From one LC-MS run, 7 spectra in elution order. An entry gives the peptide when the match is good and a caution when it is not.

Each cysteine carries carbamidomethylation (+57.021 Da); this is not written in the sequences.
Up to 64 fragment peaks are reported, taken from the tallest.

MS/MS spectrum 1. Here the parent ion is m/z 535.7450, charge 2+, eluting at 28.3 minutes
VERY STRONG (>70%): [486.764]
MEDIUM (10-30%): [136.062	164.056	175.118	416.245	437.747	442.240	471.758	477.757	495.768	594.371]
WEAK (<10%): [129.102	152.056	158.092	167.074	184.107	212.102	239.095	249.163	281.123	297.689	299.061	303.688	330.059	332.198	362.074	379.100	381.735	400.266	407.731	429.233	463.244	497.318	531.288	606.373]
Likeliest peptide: unknown
Neutral mass: 1069.475 Da

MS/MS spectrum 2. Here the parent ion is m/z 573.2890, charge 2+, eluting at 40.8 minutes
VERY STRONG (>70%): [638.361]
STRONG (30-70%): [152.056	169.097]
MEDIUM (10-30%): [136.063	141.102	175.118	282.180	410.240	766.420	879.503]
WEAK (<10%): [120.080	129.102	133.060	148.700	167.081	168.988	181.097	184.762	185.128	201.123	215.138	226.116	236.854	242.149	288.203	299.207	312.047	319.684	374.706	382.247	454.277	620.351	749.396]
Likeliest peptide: unassigned
Neutral mass: 1144.563 Da

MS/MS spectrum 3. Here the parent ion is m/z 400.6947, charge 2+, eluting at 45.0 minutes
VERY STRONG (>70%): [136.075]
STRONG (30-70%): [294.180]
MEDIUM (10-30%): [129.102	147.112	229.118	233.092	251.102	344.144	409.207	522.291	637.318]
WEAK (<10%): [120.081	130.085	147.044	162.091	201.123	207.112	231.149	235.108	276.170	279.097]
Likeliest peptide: none found
Neutral mass: 799.375 Da

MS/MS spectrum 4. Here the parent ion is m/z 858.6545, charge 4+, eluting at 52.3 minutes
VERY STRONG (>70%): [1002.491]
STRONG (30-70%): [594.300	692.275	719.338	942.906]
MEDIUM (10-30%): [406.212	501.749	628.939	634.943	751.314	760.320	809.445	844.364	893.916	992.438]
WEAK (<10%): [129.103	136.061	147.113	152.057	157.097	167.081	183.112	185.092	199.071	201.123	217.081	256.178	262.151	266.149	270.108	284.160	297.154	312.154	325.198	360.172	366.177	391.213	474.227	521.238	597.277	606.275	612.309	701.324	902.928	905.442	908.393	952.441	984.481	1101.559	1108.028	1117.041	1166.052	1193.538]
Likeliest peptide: no peptide assigned
Neutral mass: 3430.589 Da

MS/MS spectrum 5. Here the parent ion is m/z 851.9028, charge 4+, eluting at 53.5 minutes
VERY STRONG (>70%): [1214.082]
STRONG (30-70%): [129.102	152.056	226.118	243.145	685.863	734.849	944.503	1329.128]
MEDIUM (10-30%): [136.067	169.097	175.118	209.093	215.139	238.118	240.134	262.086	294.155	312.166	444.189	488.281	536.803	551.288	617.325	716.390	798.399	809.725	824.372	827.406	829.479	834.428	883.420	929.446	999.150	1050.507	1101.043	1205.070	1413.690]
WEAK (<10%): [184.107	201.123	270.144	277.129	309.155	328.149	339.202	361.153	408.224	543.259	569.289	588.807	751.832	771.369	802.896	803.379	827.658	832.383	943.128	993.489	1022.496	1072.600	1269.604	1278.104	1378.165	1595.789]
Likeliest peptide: no peptide assigned
Neutral mass: 3403.582 Da

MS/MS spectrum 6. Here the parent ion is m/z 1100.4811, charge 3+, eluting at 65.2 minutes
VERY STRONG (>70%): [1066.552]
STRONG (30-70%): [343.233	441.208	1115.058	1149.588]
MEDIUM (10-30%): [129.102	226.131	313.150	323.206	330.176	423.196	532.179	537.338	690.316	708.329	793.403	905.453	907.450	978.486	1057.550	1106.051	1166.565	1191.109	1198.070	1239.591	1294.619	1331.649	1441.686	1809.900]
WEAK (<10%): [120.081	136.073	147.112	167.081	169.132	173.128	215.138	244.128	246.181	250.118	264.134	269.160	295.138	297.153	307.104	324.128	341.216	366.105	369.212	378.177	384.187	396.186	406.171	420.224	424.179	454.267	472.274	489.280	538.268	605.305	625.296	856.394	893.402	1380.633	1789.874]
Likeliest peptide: no reliable match
Neutral mass: 3298.421 Da

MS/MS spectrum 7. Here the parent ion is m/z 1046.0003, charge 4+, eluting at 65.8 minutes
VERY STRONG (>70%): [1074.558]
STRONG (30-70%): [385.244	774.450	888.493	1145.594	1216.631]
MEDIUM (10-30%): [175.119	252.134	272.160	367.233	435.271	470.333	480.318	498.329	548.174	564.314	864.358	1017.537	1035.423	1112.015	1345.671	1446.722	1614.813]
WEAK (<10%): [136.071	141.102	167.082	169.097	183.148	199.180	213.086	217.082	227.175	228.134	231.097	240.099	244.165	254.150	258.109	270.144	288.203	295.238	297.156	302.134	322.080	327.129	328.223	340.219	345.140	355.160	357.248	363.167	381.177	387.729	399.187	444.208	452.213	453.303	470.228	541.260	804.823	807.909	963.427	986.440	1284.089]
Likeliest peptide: unknown
Neutral mass: 4179.972 Da

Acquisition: The sample was taken from Homo sapiens. Conditions of this sample: material: cancer cell line. Proteins were subjected to digestion with trypsin. Instrument for these spectra: Q Exactive Plus.